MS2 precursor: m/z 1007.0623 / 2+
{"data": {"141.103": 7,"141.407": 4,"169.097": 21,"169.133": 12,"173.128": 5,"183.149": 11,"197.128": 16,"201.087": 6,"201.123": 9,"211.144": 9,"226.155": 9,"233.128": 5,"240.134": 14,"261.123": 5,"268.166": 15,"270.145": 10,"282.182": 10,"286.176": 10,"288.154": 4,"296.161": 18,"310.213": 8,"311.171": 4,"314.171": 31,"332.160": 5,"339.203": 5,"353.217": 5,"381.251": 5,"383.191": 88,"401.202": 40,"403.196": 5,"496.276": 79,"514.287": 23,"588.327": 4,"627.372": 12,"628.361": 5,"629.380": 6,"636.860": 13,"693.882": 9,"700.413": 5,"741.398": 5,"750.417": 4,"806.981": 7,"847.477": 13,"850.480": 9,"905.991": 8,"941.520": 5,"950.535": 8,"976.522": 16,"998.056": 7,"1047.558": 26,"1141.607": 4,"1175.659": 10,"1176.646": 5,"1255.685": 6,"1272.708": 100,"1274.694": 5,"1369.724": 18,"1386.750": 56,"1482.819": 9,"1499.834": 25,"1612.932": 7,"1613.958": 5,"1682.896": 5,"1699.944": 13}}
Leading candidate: [Acetyl]-ASISLLNPKAEFARAAQAL
Match confidence: 0.99
Mods: acetylation on the N-terminus
Molecular formula: C90H149N25O27
Calculated mass: 2012.1055 Da
Precursor error: +2.3 ppm
Share of listed intensity explained: 78%
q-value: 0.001
Protein: Chaperonin (HERILL_LOCUS9608, A0A7R8UTU2)
Protein's organism: Hermetia illucens
Measured neutral mass: 2012.110 Da
Assigned peaks: 173.128 = SI-CO internal, 201.087 = b2, 201.123 = SI internal, 226.155 = PK internal, 270.145 = SIS-H2O internal, 286.176 = a3, 288.154 = SIS internal, 296.161 = b3-H2O, 314.171 = b3, 383.191 = b4-H2O, 401.202 = b4, 496.276 = b5-H2O, 514.287 = b5, 588.327 = y11^2, 627.372 = b6, 629.380 = y6, 636.860 = y12^2, 693.882 = y13^2, 700.413 = y7, 750.417 = y14^2, 847.477 = y8, 850.480 = y16^2, 905.991 = b17^2, 941.520 = b18^2, 950.535 = y18^2, 976.522 = y9, 998.056 = parent-H2O^2, 1047.558 = y10, 1175.659 = y11, 1255.685 = y12-NH3, 1272.708 = y12, 1369.724 = y13-NH3, 1386.750 = y13, 1482.819 = y14-NH3, 1499.834 = y14, 1612.932 = y15, 1682.896 = b16, 1699.944 = y16

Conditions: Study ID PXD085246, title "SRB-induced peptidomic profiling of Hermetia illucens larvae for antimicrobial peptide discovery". Material from Hermetia illucens was analysed. The study looks for antimicrobial peptides that black soldier fly larvae make when challenged with the sulfate-reducing bacterium Desulfovibrio vulgaris. Fifth-instar larvae injected with D. vulgaris were compared with untreated control larvae by peptidomics, and upregulated peptides were screened as antimicrobial candidates. Conditions of this sample: material: whole larvae; time: fifth-instar larvae, 24 h after challenge; treatment: untreated control; extract: 8 M urea lysate, ultrafiltration filtrate (peptides). Undigested sample; no protease applied. These are HCD spectra acquired on Q Exactive HF-X.